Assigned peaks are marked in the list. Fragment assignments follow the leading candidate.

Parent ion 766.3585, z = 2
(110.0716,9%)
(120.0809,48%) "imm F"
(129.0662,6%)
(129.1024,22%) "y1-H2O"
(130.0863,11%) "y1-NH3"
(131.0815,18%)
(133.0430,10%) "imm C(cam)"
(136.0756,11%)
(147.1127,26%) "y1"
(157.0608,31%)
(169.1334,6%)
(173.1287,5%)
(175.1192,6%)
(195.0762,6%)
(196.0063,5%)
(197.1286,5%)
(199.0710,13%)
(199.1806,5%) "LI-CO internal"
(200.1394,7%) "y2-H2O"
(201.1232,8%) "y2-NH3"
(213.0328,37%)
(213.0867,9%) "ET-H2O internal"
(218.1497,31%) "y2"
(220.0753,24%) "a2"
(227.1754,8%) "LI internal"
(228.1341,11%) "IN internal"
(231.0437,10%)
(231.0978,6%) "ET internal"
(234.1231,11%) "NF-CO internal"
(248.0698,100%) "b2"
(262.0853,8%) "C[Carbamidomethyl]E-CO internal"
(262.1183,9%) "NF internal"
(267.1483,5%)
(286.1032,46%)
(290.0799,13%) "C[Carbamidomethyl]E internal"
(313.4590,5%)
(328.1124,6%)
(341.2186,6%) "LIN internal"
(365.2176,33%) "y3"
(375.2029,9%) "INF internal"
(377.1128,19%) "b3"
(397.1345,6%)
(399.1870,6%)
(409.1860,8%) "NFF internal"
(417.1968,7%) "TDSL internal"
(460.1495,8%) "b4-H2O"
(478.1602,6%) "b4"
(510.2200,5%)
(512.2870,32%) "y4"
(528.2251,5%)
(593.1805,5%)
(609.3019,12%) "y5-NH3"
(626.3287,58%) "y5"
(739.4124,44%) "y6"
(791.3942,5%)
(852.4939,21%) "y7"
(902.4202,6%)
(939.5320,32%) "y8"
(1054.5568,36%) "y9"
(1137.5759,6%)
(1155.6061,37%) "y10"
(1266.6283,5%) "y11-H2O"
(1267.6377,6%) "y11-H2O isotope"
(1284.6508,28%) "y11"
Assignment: SC[Carbamidomethyl]ETDSLINFFAK 0.99
Mods: carbamidomethylation on C2
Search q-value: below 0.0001
Taxon: Dicentrarchus labrax
Order not shown by the fragments: S1-C2

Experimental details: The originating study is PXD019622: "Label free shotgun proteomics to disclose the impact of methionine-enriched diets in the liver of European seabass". The sample under study is from Dicentrarchus labrax. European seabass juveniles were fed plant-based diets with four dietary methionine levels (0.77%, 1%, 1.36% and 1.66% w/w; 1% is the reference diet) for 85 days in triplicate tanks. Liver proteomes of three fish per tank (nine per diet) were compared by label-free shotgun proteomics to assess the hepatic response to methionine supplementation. Recorded for this sample: material: liver; time: 85 days of feeding. Proteolysis: trypsin. Instrument used: Q Exactive.